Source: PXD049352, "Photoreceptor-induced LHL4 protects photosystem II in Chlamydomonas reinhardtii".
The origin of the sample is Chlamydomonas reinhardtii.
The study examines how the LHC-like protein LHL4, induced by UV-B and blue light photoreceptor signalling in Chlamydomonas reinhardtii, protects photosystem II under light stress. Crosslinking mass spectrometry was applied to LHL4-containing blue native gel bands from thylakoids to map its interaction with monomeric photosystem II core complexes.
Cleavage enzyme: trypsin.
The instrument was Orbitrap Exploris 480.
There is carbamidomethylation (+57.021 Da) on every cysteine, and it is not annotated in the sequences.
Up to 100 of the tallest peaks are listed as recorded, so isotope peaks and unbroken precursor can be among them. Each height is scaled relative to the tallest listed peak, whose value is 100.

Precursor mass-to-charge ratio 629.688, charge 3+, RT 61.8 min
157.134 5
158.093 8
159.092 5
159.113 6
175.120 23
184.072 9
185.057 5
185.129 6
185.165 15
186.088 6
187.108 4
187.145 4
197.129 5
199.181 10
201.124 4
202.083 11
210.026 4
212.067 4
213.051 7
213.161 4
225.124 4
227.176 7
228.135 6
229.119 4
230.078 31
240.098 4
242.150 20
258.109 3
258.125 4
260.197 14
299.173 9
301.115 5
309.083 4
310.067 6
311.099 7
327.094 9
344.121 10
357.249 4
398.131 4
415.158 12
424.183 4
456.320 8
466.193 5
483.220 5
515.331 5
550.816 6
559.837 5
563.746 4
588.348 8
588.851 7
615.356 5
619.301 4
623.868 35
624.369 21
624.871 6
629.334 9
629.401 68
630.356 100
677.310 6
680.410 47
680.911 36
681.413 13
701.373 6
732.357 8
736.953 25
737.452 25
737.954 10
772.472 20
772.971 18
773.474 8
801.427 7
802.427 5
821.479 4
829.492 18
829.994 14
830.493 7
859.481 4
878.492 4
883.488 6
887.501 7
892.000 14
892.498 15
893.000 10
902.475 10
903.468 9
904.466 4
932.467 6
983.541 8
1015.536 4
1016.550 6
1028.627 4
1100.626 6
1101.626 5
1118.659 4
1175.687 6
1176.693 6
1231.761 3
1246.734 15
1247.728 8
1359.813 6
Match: NDNALIAFNKRLQELK (0.99)
Molecular formula: C83H139N25O25
Theoretical neutral mass: 1886.0374 Da
Intensity explained: 52%
Backbone bonds with an ion: 8 of 15
Measured neutral mass: 1886.042 Da
Interpreted peaks: 260.197 [y2+], 1028.627 [y8+], 1175.687 [y9+], 588.348 [y9++], 1246.734 [y10+], 623.868 [y10++], 1359.813 [y11+], 680.410 [y11++], 736.953 [y12++], 772.472 [y13++], 829.492 [y14++], 230.078 [b2+], 344.121 [b3+], 415.158 [b4+], 615.356 [y10-NH3++], 878.492 [y15-NH3++], 212.067 [b2-H2O+], 213.051 [b2-NH3+], 327.094 [b3-NH3+], 398.131 [b4-NH3+], 202.083 [a2+], 157.134 [int AL-CO], 158.093 [int NA-CO], 185.129 [int AL], 186.088 [int NA], 199.181 [int LI-CO], 227.176 [int LI], 240.098 [int QE-H2O], 242.150 [int LQ], 258.109 [int QE], 299.173 [int NAL], 301.115 [int DNA], 588.851 [y9++ isotope], 624.369 [y10++ isotope], 624.871 [y10++ 2nd isotope], 680.911 [y11++ isotope], 681.413 [y11++ 2nd isotope], 737.452 [y12++ isotope], 737.954 [y12++ 2nd isotope], 772.971 [y13++ isotope], 773.474 [y13++ 2nd isotope], 829.994 [y14++ isotope], 830.493 [y14++ 2nd isotope], 1176.693 [y9+ isotope], 1247.728 [y10+ isotope]